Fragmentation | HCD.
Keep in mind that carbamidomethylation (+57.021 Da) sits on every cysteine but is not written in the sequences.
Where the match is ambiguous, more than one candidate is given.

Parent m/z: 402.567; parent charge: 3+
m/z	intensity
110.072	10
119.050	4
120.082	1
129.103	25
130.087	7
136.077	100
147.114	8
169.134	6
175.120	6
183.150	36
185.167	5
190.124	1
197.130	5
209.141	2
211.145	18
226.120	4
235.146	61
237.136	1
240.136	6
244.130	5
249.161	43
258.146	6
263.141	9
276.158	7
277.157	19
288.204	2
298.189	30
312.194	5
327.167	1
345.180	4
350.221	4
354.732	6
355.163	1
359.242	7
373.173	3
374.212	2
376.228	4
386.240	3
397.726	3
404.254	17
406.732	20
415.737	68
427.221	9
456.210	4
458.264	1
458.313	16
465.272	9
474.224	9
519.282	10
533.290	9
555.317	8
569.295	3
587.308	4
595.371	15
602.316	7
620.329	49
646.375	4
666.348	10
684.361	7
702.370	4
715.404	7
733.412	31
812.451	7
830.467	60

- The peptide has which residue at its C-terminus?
  Lysine, K.

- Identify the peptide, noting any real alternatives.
  IYVPLTDKEK
Certainty: high, 99%
Runners-up: n/a

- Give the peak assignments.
  147.114: y1 +K; 276.158: y2 +E; 404.254: y3 +K; 519.282: y4 +D; 620.329: y5 +T; 733.412: y6 +L; 830.467: y7 +P; 415.737: y7 2+; 465.272: y8 2+ +V; 277.157: b2 +IY; 376.228: b3 +V; 129.103: y1-H2O; 130.087: y1-NH3; 258.146: y2-H2O; 386.240: y3-H2O; 602.316: y5-H2O; 715.404: y6-H2O; 812.451: y7-H2O; 406.732: y7-H2O 2+; 249.161: a2; 169.134: internal-VP-CO; 183.150: internal-PL-CO; 197.130: internal-VP; 211.145: internal-PL; 235.146: internal-YV-CO; 244.130: internal-DK; 263.141: internal-YV; 312.194: internal-PLT; 327.167: internal-TDK-H2O; 345.180: internal-TDK; 355.163: internal-DKE-H2O; 373.173: internal-DKE; 427.221: internal-PLTD; 458.264: internal-LTDK; 474.224: internal-TDKE; 555.317: internal-PLTDK; 684.361: internal-PLTDKE; 136.077: immonium Y

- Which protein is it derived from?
  Protein-L-isoaspartate(D-aspartate) O-methyltransferase (PCMT1, P22061), residues 212 to 221.

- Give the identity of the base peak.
  Identity of m/z 136.077: immonium Y - the immonium ion of tyrosine.

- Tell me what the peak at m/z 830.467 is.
  mz=830.467; ion=y7; description=the last 7 residues (PLTDKEK), charge 1+